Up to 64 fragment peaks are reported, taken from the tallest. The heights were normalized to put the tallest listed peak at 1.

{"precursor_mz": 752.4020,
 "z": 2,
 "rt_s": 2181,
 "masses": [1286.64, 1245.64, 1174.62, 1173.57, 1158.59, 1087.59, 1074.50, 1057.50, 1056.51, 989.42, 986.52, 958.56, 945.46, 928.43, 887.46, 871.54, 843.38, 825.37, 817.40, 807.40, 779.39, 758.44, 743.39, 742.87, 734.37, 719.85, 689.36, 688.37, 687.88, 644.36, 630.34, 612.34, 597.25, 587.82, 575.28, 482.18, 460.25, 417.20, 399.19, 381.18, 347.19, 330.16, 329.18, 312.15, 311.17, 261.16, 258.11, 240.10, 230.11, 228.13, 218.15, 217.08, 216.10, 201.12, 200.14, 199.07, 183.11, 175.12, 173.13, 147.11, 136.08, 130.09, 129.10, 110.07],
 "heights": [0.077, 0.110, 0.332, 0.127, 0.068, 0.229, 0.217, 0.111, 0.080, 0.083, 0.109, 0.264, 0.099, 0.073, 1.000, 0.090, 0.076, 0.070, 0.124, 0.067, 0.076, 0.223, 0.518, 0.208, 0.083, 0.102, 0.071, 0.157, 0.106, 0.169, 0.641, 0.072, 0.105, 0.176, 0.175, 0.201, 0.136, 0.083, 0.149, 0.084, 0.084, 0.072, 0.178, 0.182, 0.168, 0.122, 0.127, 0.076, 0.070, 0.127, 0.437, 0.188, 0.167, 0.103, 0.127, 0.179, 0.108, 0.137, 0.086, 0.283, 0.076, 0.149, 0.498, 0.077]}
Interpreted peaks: y1 +K at 147.11, y2 +A at 218.15, y3 +E at 347.19, y6 +PSV at 630.34, y7 +K at 758.44, y9 +SL at 958.56, y10 +E at 1087.59, y11²⁺ +S at 587.82, y12²⁺ +L at 644.36, y13²⁺ +S at 687.88, b2 +ES at 217.08, b3 +L at 330.16, b4 +S at 417.20, b12 at 1286.64, y1-H2O at 129.10, y1-NH3 at 130.09, y2-H2O at 200.14, y2-NH3 at 201.12, y3-H2O at 329.18, y6-H2O at 612.34, b2-H2O at 199.07, b3-H2O at 312.15, b4-H2O at 399.19, parent-H2O²⁺ at 743.39
Proposed peptide: ESLSESLKPSVEAK (99%)
PTMs: none | Chemical formula: C64H110N16O25 | Mass error: +4.4 ppm | Share of listed intensity explained: 48% | Bonds covered: 10 of 13 | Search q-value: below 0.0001 | Neutral mass: 1502.789 Da
Probable second peptide in the scan: ISQVEQEIDAQNK/2 at m/z 751.38, with y2 at 261.16, y4 at 460.25, y5 at 575.28, y7 at 817.40, y8 at 945.46, y9 at 1074.50, y10 at 1173.57

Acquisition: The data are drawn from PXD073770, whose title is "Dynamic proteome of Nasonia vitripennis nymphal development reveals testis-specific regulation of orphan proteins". Organism of origin: Nasonia vitripennis. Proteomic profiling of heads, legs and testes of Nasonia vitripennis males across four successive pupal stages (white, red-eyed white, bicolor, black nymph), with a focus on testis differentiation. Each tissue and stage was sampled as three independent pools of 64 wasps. Digest: trypsin. Spectrometer: Q Exactive HF.